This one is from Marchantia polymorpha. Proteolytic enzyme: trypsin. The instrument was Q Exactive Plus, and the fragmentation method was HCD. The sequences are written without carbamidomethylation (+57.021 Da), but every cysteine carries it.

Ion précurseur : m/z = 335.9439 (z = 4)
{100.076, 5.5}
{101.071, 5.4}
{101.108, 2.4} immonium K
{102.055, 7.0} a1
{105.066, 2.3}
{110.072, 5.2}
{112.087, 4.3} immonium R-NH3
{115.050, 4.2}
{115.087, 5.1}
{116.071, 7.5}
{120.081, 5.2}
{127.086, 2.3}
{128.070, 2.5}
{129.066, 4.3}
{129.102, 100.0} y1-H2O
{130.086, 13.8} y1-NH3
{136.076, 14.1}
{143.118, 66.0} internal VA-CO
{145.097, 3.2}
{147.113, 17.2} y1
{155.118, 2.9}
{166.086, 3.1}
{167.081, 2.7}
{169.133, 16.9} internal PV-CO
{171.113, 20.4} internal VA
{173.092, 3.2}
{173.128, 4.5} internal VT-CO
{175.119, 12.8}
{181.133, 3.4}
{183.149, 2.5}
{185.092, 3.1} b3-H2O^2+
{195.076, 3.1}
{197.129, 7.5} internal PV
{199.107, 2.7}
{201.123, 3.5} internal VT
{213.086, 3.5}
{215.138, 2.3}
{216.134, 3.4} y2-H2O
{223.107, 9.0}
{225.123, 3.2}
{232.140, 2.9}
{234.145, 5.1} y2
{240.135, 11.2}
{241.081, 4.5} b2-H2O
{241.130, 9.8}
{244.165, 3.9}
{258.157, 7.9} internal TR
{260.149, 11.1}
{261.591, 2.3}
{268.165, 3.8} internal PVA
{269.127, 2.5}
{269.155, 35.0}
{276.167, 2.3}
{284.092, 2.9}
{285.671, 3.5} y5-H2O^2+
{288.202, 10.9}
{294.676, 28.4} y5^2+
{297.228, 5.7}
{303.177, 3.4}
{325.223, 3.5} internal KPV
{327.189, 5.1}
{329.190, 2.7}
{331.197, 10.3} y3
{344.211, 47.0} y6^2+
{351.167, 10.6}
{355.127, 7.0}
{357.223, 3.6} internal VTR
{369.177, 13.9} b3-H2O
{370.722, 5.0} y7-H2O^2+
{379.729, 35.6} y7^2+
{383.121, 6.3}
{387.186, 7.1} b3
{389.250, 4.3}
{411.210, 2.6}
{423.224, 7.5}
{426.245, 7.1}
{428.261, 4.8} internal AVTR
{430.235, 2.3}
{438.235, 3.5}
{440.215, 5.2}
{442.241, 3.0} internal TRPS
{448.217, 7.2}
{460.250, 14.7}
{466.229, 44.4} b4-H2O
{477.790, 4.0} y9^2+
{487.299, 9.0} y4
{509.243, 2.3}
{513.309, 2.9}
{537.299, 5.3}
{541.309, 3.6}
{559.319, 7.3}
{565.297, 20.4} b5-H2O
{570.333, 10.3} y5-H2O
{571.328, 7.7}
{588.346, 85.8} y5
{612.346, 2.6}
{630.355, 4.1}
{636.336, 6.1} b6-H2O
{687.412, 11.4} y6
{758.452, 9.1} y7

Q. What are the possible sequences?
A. EEKPVAVTRPSK
Match confidence: 99%